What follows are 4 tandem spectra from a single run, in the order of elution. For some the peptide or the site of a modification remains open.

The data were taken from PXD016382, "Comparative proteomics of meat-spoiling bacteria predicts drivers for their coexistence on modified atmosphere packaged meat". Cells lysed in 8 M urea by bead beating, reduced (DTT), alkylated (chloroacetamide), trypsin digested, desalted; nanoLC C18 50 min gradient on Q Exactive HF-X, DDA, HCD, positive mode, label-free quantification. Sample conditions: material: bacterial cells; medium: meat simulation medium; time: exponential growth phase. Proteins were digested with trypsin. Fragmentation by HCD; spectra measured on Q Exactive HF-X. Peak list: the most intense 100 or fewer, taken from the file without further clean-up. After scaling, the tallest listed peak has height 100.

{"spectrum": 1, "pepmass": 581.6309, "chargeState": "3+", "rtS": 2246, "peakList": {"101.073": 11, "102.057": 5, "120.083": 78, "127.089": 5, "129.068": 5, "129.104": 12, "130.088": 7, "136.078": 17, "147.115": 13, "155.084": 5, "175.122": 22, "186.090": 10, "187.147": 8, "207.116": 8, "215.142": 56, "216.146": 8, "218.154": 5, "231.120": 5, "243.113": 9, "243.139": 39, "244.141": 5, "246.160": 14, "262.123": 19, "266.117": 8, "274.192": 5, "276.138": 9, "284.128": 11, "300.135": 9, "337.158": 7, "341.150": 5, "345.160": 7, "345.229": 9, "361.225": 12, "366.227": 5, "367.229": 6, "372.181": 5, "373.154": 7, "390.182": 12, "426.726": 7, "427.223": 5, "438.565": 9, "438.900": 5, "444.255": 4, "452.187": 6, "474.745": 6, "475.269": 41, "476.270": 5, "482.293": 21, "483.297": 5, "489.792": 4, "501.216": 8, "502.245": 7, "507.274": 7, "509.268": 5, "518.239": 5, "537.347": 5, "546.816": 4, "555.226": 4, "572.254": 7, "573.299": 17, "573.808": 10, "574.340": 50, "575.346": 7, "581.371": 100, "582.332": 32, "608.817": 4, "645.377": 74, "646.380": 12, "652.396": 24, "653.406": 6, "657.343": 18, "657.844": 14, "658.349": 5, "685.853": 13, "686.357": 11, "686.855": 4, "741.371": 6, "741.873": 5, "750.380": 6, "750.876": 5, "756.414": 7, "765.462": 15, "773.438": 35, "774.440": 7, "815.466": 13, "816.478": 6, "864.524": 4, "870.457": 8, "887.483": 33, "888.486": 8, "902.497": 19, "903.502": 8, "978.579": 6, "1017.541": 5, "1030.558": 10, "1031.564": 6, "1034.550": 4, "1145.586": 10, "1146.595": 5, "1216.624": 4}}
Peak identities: 175.12 [y1 +R]; 246.16 [y2 +A]; 345.23 [y3 +V]; 482.29 [y4 +H]; 652.40 [y6 +GI]; 815.47 [y7 +Y]; 902.50 [y8 +S]; 1030.56 [y9 +Q]; 1145.59 [y10 +D]; 573.30 [y10 2+]; 1216.62 [y11 +A]; 608.82 [y11 2+]; 657.34 [y12 2+ +P]; 685.85 [y13 2+ +G]; 750.38 [y14 2+ +E]; 243.14 [b2 +IE]; 372.18 [b3 +E]; 507.27 [y9-NH3 2+]; 741.37 [y14-H2O 2+]; 215.14 [a2]; 266.12 [internal EGP-H2O]; 284.13 [internal EGP]; 341.15 [internal GPAD]; 101.07 [immonium Q]; 102.06 [immonium E]; 136.08 [immonium Y]; 216.15 [a2 isotope]; 244.14 [b2 isotope]; 483.30 [y4 isotope]; 653.41 [y6 isotope]; 657.84 [y12 2+ isotope]; 658.35 [y12 2+ 2nd isotope]; 686.36 [y13 2+ isotope]; 686.86 [y13 2+ 2nd isotope]; 741.87 [y14-H2O 2+ isotope]; 750.88 [y14 2+ isotope]; 903.50 [y8 isotope]; 1031.56 [y9 isotope]; 1146.60 [y10 isotope]
Rank 1: IEEGPADQSYGIHVAR with an M+1 precursor (prob. 99%)
Formula: C75H116N22O26
Taxon: Brochothrix thermosphacta
Stretches of unproven order: I1-E2, G11-I12

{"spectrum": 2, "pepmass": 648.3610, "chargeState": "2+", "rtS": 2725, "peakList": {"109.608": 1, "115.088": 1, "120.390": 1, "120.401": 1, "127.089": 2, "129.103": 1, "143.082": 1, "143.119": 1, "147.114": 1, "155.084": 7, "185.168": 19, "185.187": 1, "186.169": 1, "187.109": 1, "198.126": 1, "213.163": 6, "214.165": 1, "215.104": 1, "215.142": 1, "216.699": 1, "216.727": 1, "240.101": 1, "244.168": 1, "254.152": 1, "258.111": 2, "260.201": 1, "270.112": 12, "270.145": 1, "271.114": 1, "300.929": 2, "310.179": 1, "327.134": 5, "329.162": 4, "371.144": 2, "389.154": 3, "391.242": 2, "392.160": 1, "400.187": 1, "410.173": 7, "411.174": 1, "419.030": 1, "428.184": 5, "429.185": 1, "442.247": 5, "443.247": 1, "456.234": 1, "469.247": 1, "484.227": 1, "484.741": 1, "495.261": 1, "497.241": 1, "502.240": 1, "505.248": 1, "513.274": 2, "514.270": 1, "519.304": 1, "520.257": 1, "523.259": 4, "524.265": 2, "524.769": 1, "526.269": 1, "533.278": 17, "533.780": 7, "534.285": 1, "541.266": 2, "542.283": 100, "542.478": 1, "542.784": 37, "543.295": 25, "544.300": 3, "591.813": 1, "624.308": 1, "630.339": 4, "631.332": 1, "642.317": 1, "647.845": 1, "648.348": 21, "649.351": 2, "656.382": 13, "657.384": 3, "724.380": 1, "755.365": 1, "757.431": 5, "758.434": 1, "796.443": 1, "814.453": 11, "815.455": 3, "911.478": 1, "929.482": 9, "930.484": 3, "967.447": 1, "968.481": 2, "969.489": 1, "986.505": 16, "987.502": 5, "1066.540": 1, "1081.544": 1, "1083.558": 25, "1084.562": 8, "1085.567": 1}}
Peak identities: 329.16 [y3 +N(-nh3)GR]; 442.25 [y4 +I]; 543.30 [y5 +T]; 656.38 [y6 +I]; 757.43 [y7 +T]; 814.45 [y8 +G]; 929.48 [y9 +D]; 986.51 [y10 +G]; 1083.56 [y11 +P]; 542.28 [y11 2+]; 591.81 [y12 2+ +V]; 213.16 [b2 +LV]; 526.27 [y5-NH3]; 796.44 [y8-H2O]; 911.48 [y9-H2O]; 456.23 [y9-H2O 2+]; 1066.54 [y11-NH3]; 533.28 [y11-H2O 2+]; 185.17 [a2]; 127.09 [internal PG-CO]; 155.08 [internal PG]; 215.14 [internal TI]; 254.15 [internal VPG]; 270.11 [internal PGD]; 327.13 [internal PGDG]; 428.18 [internal PGDGT]; 541.27 [internal PGDGTI]; 186.17 [a2 isotope]; 214.17 [b2 isotope]; 271.11 [internal PGD isotope]; 429.19 [internal PGDGT isotope]; 443.25 [y4 isotope]; 533.78 [y11-H2O 2+ isotope]; 534.29 [y11-H2O 2+ 2nd isotope]; 542.78 [y11 2+ isotope]; 544.30 [y5 isotope]; 657.38 [y6 isotope]; 758.43 [y7 isotope]; 815.46 [y8 isotope]; 930.48 [y9 isotope]; 987.50 [y10 isotope]; 1084.56 [y11 isotope]; 1085.57 [y11 2nd isotope]
Rank 1: LVPGDGTITIN(-nh3)GR (prob. 70%)

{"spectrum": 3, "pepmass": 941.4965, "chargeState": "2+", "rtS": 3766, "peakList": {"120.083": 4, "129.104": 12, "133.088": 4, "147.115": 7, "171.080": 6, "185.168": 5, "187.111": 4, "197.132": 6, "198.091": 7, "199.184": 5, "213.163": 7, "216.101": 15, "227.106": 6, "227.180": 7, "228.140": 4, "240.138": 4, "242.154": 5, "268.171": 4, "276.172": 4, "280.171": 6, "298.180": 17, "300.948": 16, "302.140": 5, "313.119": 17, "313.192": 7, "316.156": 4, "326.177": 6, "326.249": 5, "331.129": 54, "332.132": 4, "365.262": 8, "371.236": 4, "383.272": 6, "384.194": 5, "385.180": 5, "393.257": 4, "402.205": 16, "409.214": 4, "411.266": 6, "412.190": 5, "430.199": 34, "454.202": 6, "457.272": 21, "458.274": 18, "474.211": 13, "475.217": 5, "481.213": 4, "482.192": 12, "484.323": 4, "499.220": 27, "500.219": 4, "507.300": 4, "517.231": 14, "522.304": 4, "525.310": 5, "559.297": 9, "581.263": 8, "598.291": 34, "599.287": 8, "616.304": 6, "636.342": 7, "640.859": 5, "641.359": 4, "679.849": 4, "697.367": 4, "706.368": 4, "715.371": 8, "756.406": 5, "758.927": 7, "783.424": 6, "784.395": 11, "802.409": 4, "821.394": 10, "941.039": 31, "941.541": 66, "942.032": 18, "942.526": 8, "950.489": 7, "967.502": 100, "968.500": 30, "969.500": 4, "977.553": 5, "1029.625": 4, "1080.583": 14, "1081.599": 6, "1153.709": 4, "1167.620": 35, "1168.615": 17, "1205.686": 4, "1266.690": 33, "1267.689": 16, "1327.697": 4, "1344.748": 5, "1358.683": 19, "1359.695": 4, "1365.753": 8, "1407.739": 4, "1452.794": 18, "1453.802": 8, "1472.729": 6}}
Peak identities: 147.12 [y1 +K]; 409.21 [y3 +FD]; 522.30 [y4 +L]; 636.34 [y5 +N]; 967.50 [y8 +PSF]; 1080.58 [y9 +I]; 1167.62 [y10 +S]; 1266.69 [y11 +V]; 1365.75 [y12 +V]; 1452.79 [y13 +S]; 216.10 [b2 +(cam)-GT]; 331.13 [b3 +D]; 430.20 [b4 +V]; 517.23 [b5 +S]; 616.30 [b6 +V]; 715.37 [b7 +V]; 802.41 [b8 +S]; 129.10 [y1-H2O]; 198.09 [b2-H2O]; 313.12 [b3-H2O]; 412.19 [b4-H2O]; 499.22 [b5-H2O]; 598.29 [b6-H2O]; 697.37 [b7-H2O]; 784.40 [b8-H2O]; 402.21 [a4]; 187.11 [internal VS]; 280.17 [internal SIP-H2O]; 298.18 [internal SIP]; 302.14 [internal DVS]; 316.16 [internal TDV]; 559.30 [internal PSFNL]; 706.37 [internal PSFNLF]; 120.08 [immonium F]; 332.13 [b3 isotope]; 500.22 [b5-H2O isotope]; 968.50 [y8 isotope]; 969.50 [y8 2nd isotope]; 1168.62 [y10 isotope]; 1267.69 [y11 isotope]; 1453.80 [y13 isotope]
Rank 1: (cam)-GTDVSVVSIPSFNLFDK (prob. 70%)

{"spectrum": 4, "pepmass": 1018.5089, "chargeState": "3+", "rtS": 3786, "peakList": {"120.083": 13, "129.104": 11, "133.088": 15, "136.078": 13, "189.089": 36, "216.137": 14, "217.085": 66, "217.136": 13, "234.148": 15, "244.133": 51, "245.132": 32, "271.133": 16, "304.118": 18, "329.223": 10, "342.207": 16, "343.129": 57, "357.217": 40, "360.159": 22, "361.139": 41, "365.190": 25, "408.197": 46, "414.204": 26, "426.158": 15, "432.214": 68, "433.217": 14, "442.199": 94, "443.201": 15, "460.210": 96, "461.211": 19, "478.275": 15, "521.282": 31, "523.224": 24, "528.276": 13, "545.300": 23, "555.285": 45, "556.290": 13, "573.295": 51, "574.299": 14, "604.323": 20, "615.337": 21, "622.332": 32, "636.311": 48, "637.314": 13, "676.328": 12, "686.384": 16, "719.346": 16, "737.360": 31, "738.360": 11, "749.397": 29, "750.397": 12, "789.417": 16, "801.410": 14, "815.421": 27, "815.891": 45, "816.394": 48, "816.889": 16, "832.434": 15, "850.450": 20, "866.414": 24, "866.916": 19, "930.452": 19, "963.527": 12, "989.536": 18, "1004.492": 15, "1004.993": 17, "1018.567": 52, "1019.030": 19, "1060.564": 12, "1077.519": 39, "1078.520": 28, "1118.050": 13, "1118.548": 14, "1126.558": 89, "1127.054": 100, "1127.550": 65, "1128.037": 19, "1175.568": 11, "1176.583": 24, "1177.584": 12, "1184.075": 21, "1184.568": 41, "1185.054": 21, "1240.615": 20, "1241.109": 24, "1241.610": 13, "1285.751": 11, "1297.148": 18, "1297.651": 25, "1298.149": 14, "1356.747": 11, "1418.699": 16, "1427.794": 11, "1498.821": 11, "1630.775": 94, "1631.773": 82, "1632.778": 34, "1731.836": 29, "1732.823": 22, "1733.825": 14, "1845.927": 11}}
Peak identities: 234.15 [y2 +SK]; 365.19 [y3 +M]; 478.28 [y4 +L]; 615.34 [y5 +H]; 815.42 [y7 +AE]; 930.45 [y8 +D]; 1077.52 [y9 +F]; 1176.58 [y10 +V]; 1418.70 [y12 +NQ]; 1630.78 [y14 +PD]; 815.89 [y14 2+]; 866.41 [y15 2+ +T]; 1004.49 [y17 2+ +YL]; 1126.56 [y19 2+ +PF]; 1184.08 [y20 2+ +D]; 1240.62 [y21 2+ +I]; 1297.15 [y22 2+ +I]; 217.09 [b2 +SE]; 304.12 [b3 +S]; 361.14 [b4 +G]; 460.21 [b5 +V]; 573.30 [b6 +I]; 686.38 [b7 +I]; 801.41 [b8 +D]; 129.10 [y1-H2O]; 216.14 [y2-H2O]; 1175.57 [y20-NH3 2+]; 343.13 [b4-H2O]; 442.20 [b5-H2O]; 555.29 [b6-H2O]; 1731.84 [b16-NH3]; 189.09 [a2]; 432.21 [a5]; 545.30 [a6]; 217.14 [internal PF-CO]; 244.13 [internal SGV]; 245.13 [internal PF]; 342.21 [internal IID]; 357.22 [internal SGVI]; 360.16 [internal DPF]; 408.20 [internal PFY]; 433.22 [internal VFDA]; 521.28 [internal PFYL]; 523.22 [internal DPFY]; 622.33 [internal PFYLT]; 120.08 [immonium F]; 136.08 [immonium Y]; 443.20 [b5-H2O isotope]; 461.21 [b5 isotope]; 556.29 [b6-H2O isotope]; 574.30 [b6 isotope]; 816.39 [y14 2+ isotope]; 816.89 [y14 2+ 2nd isotope]; 866.92 [y15 2+ isotope]; 1004.99 [y17 2+ isotope]; 1078.52 [y9 isotope]; 1127.05 [y19 2+ isotope]; 1127.55 [y19 2+ 2nd isotope]; 1177.58 [y10 isotope]; 1184.57 [y20 2+ isotope]; 1241.11 [y21 2+ isotope]; 1241.61 [y21 2+ 2nd isotope]; 1297.65 [y22 2+ isotope]; 1298.15 [y22 2+ 2nd isotope]; 1631.77 [y14 isotope]; 1632.78 [y14 2nd isotope]
Rank 1: SESGVIIDPFYLTPDNQVFDAEHLMSK with an M+1 precursor (prob. 99%)
Formula: C137H206N32O45S
Taxon: Brochothrix thermosphacta
Stretches of unproven order: S1-E2, P9-F10, Y11-L12, P14-D15, N16-Q17, A21-E22, S26-K27